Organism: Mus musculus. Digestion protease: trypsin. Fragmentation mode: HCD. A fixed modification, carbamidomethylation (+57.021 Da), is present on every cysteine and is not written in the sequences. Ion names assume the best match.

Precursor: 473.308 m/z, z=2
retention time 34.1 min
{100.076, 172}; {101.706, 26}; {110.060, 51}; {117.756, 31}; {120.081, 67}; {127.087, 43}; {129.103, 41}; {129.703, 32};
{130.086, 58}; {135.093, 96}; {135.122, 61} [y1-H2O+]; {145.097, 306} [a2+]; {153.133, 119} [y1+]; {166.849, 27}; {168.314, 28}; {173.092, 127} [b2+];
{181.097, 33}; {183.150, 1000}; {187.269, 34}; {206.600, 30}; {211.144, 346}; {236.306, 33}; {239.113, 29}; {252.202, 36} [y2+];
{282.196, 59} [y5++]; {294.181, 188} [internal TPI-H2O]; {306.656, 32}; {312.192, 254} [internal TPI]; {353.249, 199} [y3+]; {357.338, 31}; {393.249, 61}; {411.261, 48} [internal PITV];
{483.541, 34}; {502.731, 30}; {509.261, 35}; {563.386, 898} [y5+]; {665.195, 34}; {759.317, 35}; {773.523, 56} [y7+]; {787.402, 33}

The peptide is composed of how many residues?
Residues: 9.

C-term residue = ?
K, that is, lysine.

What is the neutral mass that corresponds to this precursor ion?
It comes to 944.601 Da, via (m/z − 1.00728) × 2.

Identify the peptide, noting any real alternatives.
* ATPIPITVK[Label:13C(6)]	0.99